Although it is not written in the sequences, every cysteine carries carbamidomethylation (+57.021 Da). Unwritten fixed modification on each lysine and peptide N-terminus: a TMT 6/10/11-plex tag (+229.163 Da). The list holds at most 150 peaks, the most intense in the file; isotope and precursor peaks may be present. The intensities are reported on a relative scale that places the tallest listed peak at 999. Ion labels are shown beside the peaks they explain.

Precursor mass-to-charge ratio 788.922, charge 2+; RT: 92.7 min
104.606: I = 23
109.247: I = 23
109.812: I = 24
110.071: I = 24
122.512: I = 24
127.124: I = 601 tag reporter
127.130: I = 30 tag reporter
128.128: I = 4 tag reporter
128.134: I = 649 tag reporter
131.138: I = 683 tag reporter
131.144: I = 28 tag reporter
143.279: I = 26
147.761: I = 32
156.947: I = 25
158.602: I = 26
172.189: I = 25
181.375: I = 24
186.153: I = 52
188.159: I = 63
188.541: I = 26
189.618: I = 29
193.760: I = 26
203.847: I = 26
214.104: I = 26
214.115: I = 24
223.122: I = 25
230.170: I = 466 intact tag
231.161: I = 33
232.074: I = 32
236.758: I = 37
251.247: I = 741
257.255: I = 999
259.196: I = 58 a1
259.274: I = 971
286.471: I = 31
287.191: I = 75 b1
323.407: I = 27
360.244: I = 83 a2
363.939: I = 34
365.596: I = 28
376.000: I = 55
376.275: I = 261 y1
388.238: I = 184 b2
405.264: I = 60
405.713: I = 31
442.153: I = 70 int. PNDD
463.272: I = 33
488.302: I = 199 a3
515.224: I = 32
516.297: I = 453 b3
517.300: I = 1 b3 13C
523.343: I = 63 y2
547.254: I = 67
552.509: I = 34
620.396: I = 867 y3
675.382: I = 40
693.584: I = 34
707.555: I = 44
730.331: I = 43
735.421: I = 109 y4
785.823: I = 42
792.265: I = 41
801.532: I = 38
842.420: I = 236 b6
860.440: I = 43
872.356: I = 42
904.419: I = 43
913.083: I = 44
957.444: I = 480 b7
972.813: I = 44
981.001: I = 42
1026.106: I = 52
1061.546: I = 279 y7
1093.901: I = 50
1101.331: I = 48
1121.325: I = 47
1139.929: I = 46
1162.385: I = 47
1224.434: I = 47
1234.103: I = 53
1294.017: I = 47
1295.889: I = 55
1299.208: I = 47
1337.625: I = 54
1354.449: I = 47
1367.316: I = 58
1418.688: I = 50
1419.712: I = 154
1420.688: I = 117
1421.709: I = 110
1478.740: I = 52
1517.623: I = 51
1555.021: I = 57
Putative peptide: GTQPNDDPFK (0.99)
Molecular formula: C64[13C]8H111N15[15N]2O22
Monoisotopic mass: 1575.8299 Da
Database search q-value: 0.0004
Neutral mass: 1575.829 Da

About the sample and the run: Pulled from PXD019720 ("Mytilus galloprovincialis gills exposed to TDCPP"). The sample derives from Mytilus galloprovincialis. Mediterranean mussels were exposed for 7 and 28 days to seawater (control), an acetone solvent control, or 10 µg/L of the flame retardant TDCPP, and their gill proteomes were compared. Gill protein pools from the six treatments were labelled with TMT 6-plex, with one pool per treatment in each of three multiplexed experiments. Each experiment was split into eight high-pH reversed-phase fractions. Experimental condition: run type: fraction series; material: gills; mixed conditions: control, solvent control (acetone) and TDCPP 10 µg/L at 7 and 28 days; extract: high pH reversed-phase peptide fraction; fraction: fraction 3. enzyme=trypsin. Data were collected on LTQ Orbitrap Elite.